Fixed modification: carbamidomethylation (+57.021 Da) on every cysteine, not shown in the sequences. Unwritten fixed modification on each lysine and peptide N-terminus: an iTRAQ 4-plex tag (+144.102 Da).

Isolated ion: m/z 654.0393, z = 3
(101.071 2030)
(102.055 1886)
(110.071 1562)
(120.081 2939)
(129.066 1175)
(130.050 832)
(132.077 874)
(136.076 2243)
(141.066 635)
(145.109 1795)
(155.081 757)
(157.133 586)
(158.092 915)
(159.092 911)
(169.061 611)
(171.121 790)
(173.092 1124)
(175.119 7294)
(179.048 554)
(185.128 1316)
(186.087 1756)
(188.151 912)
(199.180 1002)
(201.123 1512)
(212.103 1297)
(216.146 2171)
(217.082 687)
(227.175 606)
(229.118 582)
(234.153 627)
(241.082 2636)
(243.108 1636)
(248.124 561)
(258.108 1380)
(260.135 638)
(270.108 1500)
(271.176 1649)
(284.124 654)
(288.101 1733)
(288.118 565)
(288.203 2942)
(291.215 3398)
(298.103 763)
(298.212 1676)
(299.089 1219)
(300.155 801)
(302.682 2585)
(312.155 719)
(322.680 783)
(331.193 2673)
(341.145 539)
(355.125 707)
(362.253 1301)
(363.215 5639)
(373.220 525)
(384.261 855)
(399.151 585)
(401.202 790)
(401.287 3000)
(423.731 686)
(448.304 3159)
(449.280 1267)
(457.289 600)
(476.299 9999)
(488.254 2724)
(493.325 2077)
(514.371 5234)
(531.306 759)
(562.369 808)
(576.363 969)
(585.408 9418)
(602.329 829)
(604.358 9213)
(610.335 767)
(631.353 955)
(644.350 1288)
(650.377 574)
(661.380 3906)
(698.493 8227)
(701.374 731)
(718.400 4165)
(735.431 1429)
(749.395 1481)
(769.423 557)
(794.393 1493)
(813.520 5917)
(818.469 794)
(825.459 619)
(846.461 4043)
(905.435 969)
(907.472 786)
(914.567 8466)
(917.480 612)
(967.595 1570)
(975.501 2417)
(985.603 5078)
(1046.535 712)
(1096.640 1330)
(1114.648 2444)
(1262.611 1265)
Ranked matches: {"AFLQGGQEATDIALLLR": "high, 99%"}
PTMs: only the fixed ones
Chemical formula: C85[13C]3H146N23[15N]O26
Precursor mass error: +2.5 ppm
Explained peaks:
101.071 → immonium Q
102.055 → immonium E
120.081 → immonium F
145.109 → tag ion
155.081 → int(AT-H2O)
157.133 → int(IA-CO)
158.092 → y(1)-NH3
173.092 → int(AT)
175.119 → y(1)
185.128 → int(IA)
186.087 → int(QG)
188.151 → a(1)
199.180 → int(LL-CO)
201.123 → int(DI-CO)
216.146 → b(1)
217.082 → int(TD)
227.175 → int(LL)
229.118 → int(DI)
243.108 → int(QGG)
258.108 → int(QE)
270.108 → int(ATD-H2O)
271.176 → y(2)-NH3
288.118 → int(ATD)
288.203 → y(2)
298.212 → int(IAL)
300.155 → int(DIA)
363.215 → b(2)
384.261 → y(3)-NH3
401.202 → int(ATDI)
401.287 → y(3)
448.304 → a(3)
476.299 → b(3)
514.371 → y(4)
576.363 → a(4)
585.408 → y(5)
604.358 → b(4)
644.350 → b(5)-NH3
661.380 → b(5)
698.493 → y(6)
701.374 → b(6)-NH3
718.400 → b(6)
813.520 → y(7)
818.469 → a(7)
846.461 → b(7)
914.567 → y(8)
967.595 → y(9)-H2O
975.501 → b(8)
985.603 → y(9)
1046.535 → b(9)
1096.640 → y(10)-H2O
1114.648 → y(10)
1262.611 → b(11)

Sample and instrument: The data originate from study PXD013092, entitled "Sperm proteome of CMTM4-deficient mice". The sample material stems from Mus musculus. Conditions of this sample: material: sperm; itraq mix: Cmtm4 knockout and wild type. Proteins were subjected to digestion with trypsin. MS instrument: Q Exactive.